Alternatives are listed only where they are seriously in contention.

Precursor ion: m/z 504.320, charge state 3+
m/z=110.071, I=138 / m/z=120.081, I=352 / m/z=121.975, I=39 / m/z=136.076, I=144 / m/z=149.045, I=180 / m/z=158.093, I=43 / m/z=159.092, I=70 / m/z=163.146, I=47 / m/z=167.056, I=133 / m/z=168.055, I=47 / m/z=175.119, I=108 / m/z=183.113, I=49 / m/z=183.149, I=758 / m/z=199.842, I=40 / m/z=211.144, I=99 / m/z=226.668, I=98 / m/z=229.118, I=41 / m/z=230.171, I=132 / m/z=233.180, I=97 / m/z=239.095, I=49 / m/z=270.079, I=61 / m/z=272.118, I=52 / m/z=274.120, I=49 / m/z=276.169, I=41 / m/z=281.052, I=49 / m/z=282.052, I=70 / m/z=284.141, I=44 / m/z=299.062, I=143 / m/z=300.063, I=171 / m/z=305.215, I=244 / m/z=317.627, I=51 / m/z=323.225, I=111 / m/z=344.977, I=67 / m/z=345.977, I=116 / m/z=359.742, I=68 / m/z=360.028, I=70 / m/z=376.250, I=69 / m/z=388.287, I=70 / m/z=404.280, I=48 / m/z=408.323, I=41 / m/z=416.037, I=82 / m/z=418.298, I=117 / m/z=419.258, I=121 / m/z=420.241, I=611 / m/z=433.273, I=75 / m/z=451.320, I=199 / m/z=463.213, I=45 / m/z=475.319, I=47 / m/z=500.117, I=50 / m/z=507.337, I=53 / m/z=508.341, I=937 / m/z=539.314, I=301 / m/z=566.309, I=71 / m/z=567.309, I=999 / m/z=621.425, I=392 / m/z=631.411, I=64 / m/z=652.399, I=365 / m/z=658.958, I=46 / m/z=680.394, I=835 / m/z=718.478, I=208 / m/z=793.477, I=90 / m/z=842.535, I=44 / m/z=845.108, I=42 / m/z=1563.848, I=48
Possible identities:
- [TMTpro]-DFLIPIGK[TMTpro]: 99%
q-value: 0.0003; Order taken from the database: none
Peak annotations:
- 451.32: y(1)
- 508.34: y(2)
- 621.43: y(3)
- 718.48: y(4)
- 359.74: y(4)^2
- 420.24: b(1)
- 567.31: b(2)
- 680.39: b(3)
- 793.48: b(4)
- 539.31: a(2)
- 652.40: a(3)
- 183.15: internal IP-CO
- 211.14: internal IP
- 120.08: imm(F)
- 305.22: whole tag

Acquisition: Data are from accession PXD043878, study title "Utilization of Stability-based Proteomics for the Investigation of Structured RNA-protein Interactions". Material from Homo sapiens was analysed. Recorded for this sample: strain: LNCaP; material: nuclear lysate. Peptides were produced with trypsin as the protease. Acquisition: HCD on Orbitrap Exploris 480.